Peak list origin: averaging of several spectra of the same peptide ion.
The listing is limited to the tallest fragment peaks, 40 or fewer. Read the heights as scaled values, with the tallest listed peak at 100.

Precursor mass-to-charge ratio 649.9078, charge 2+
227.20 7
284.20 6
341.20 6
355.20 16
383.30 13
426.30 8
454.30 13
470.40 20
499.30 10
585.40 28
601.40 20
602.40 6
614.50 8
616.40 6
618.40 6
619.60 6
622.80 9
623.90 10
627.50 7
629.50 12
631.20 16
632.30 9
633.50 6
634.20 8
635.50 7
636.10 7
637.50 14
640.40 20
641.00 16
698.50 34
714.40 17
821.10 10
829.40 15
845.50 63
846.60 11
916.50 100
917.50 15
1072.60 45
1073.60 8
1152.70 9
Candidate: IIGVAFIDPILK
Reliability: secure, 99%
Mods: none; Monoisotopic mass: 1297.8010 Da; Species: Schizosaccharomyces pombe; Order not shown by the fragments: P9-L11
Peak labels:
* 916.50 = y8
* 845.50 = y7
* 1072.60 = y10
* 698.50 = y6
* 585.40 = y5
* 470.40 = y4
* 601.40 = b6
* 714.40 = b7
* 641.00 = parent-H2O^2
* 355.20 = a4 or y3-H2O
* 917.50 = y8 13C
* 829.40 = b8
* 454.30 = b5
* 383.30 = b4
* 846.60 = y7 13C
* 499.30 = y9-H2O^2
* 1152.70 = b11
* 1073.60 = y10 13C
* 426.30 = a5
* 227.20 = b2
* 284.20 = b3
* 602.40 = b6 13C

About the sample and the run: The material is from Schizosaccharomyces pombe. Frag. method: CID. The fragment scans are low resolution (about ±0.5 m/z).